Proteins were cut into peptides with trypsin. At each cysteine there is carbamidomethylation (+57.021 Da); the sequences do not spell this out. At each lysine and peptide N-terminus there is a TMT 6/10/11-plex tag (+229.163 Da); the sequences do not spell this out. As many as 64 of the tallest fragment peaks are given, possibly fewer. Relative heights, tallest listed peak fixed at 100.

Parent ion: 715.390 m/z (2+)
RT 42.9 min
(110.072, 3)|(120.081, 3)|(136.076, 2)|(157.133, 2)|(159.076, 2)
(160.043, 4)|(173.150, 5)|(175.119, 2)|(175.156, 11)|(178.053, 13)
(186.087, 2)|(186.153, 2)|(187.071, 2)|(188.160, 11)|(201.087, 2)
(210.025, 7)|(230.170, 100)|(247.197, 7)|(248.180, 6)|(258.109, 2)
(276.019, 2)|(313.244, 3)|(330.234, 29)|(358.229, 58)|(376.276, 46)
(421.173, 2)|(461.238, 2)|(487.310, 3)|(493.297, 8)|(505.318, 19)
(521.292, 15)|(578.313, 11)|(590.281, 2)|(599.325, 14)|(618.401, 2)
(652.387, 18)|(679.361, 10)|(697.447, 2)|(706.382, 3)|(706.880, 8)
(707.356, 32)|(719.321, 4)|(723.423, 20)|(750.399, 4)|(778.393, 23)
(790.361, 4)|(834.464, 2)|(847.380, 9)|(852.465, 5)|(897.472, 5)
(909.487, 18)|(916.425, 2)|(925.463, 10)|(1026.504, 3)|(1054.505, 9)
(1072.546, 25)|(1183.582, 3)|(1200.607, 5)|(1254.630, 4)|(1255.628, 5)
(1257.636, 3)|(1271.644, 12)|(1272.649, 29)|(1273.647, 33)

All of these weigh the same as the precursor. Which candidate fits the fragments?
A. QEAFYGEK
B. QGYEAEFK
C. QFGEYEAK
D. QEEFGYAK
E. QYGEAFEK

E (QYGEAFEK).

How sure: confident
Assignments:
  120.081 immonium F
  136.076 immonium Y
  159.076 GE-CO internal
  187.071 GE internal
  201.087 EA internal
  230.170 intact tag
  258.109 GEA internal
  330.234 a1
  358.229 b1
  376.276 y1
  421.173 YGEA internal
  487.310 y2-H2O
  493.297 a2
  505.318 y2
  521.292 b2
  578.313 b3
  652.387 y3
  679.361 a4
  706.382 prec-H2O(2+)
  706.880 prec-NH3(2+)
  707.356 b4
  723.423 y4
  750.399 a5
  778.393 b5
  834.464 y5-H2O
  852.465 y5
  897.472 a6
  909.487 y6
  925.463 b6
  1026.504 a7
  1054.505 b7
  1072.546 y7